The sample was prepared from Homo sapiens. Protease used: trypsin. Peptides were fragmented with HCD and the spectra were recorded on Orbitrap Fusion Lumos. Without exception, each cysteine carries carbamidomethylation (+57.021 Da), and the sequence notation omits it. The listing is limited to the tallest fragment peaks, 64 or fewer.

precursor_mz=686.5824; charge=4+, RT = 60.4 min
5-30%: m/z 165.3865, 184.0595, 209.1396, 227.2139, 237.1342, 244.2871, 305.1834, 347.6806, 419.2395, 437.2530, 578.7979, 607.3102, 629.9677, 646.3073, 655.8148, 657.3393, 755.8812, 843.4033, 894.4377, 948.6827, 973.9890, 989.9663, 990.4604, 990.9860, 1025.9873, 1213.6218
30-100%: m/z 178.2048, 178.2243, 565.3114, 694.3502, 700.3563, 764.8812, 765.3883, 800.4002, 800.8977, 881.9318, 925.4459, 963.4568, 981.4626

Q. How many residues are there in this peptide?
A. Peptide length = 24 residues.

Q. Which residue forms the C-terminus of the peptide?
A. Lysine, i.e. K.

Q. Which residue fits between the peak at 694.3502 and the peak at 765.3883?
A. The spacing of 71.0381 matches alanine (A), whose residue mass is 71.0371.

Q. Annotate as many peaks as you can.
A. 305.1834 [y3], 843.4033 [y7], 578.7979 [y9²⁺], 1213.6218 [y10], 607.3102 [y10²⁺], 700.3563 [y12²⁺], 764.8812 [y13²⁺], 800.4002 [y14²⁺], 881.9318 [y15²⁺], 925.4459 [y16²⁺], 989.9663 [y17²⁺], 237.1342 [b2], 437.2530 [b4], 565.3114 [b5], 694.3502 [b6], 347.6806 [b6²⁺], 765.3883 [b7], 894.4377 [b8], 981.4626 [b9], 755.8812 [y13-H2O²⁺], 419.2395 [b4-H2O], 963.4568 [b9-H2O], 209.1396 [a2], 800.8977 [y14²⁺ 13C], 990.4604 [y17²⁺ 13C]

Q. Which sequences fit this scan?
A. HVSIQEAESYAESVGAK(gg)HYHTSAK
Reliability: 95%
Not ruled out: HVSIQEAESYAESVGAKHYHTSAK(gg) (confidence 5%)

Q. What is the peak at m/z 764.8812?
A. m/z 764.8812, ion y13²⁺, the last 13 residues (ESVGAKHYHTSAK), charge 2+.

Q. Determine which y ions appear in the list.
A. y3, y7, y9, y10, y12, y13, y14, y15, y16 and y17.